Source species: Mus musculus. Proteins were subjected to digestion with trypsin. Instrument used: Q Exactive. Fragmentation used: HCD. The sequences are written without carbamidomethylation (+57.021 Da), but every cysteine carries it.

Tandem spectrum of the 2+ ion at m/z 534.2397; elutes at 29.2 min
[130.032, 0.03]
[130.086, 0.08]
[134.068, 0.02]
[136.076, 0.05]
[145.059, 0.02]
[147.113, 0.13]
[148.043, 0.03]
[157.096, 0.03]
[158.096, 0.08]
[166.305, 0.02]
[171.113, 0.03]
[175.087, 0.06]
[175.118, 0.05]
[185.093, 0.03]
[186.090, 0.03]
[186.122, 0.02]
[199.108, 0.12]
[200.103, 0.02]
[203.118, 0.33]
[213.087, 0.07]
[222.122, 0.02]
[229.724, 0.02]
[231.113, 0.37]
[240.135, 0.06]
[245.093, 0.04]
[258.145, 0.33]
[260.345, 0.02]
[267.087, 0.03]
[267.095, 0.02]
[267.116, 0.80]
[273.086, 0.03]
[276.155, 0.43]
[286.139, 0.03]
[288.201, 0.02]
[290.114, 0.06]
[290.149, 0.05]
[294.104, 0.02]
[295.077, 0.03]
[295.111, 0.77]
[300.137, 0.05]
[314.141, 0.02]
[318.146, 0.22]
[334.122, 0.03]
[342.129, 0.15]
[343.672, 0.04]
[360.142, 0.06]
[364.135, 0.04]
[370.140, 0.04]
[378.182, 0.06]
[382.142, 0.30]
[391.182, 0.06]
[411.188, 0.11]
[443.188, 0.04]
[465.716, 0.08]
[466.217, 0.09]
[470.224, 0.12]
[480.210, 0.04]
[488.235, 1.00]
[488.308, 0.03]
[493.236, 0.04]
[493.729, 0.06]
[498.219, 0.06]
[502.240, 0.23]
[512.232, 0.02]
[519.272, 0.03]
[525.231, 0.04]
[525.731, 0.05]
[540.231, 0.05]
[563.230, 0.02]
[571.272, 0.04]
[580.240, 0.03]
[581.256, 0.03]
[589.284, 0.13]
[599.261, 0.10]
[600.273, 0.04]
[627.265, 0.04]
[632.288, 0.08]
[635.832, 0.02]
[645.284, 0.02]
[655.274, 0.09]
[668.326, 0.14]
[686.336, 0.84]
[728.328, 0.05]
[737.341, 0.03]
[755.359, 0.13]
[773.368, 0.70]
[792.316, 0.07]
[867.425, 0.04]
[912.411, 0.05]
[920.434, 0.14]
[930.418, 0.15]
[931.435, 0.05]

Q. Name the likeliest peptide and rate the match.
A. M[Oxidation]FSPTPDEK (prob. 99%)

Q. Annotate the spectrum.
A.
| m/z | ion |
|---|---|
| 130.086 | y1-NH3 |
| 147.113 | y1 |
| 157.096 | internal-SP-CO |
| 171.113 | internal-PT-CO |
| 185.093 | internal-SP |
| 199.108 | internal-PT |
| 213.087 | internal-PD |
| 231.113 | b2-CH4SO |
| 258.145 | y2-H2O |
| 267.116 | a2 |
| 276.155 | y2 |
| 286.139 | y5-H2O++ |
| 295.111 | b2 |
| 318.146 | b3-CH4SO |
| 342.129 | internal-PDE |
| 343.672 | y6++ |
| 364.135 | b3-H2O |
| 378.182 | y7-H2O++ |
| 382.142 | b3 |
| 391.182 | y3 |
| 411.188 | internal-PTPD |
| 470.224 | y4-H2O |
| 488.235 | y4 |
| 502.240 | p-CH4SO++ |
| 525.231 | p-H2O++ |
| 525.731 | p-NH3++ |
| 540.231 | internal-PTPDE |
| 571.272 | y5-H2O |
| 580.240 | b5 |
| 589.284 | y5 |
| 668.326 | y6-H2O |
| 686.336 | y6 |
| 728.328 | b7-CH4SO |
| 755.359 | y7-H2O |
| 773.368 | y7 |
| 920.434 | y8 |

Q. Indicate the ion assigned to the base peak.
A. The peak at m/z 488.235 is the ion y4, which here means the last 4 residues (PDEK), charge 1+.

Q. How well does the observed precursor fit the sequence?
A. The deviation from the calculated m/z of 534.2393 is +0.7 ppm.

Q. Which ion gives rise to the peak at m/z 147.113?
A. The ion y1 accounts for m/z 147.113: the last residue (K), charge 1+.